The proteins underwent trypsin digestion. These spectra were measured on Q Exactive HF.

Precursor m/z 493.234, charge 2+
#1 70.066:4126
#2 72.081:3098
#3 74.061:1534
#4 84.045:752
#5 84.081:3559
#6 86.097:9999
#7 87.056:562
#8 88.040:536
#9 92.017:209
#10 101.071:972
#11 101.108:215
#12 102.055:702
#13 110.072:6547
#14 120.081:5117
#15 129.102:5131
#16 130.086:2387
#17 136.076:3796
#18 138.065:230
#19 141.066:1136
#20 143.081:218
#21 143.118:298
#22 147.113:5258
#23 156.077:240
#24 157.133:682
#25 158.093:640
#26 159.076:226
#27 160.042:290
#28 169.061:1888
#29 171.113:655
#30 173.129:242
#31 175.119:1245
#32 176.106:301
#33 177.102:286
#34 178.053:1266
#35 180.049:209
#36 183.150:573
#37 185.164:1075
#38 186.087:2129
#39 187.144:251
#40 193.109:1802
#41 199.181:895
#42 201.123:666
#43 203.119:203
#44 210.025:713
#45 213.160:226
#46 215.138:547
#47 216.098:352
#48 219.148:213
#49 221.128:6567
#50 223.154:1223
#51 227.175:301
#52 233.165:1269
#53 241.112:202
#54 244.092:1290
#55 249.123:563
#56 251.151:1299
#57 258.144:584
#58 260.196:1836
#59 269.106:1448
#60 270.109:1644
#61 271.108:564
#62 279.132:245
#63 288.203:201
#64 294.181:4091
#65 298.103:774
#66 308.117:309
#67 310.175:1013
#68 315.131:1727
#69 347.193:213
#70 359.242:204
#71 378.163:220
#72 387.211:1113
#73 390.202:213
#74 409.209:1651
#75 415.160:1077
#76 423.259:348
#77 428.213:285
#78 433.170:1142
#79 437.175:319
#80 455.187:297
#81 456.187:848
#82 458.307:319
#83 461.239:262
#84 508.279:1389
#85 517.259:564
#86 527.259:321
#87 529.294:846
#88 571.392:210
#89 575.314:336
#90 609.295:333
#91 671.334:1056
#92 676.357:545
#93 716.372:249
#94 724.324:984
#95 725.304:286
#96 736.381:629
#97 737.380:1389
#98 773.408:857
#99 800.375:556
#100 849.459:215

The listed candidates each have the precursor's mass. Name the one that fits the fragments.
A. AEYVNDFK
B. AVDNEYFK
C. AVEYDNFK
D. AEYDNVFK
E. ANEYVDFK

E

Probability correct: 99%
Ion assignments:
72.081	immonium V
84.045	immonium E-H2O
84.081	immonium K-NH3
87.056	immonium N
88.040	immonium D
101.108	immonium K
102.055	immonium E
120.081	immonium F
129.102	y_1-H2O
130.086	y_1-NH3
136.076	immonium Y
147.113	y_1
158.093	a_2
169.061	b_2-NH3
186.087	b_2
294.181	y_2
298.103	b_3-NH3
315.131	b_3
378.163	YVD internal
409.209	y_3
508.279	y_4
671.334	y_5
800.375	y_6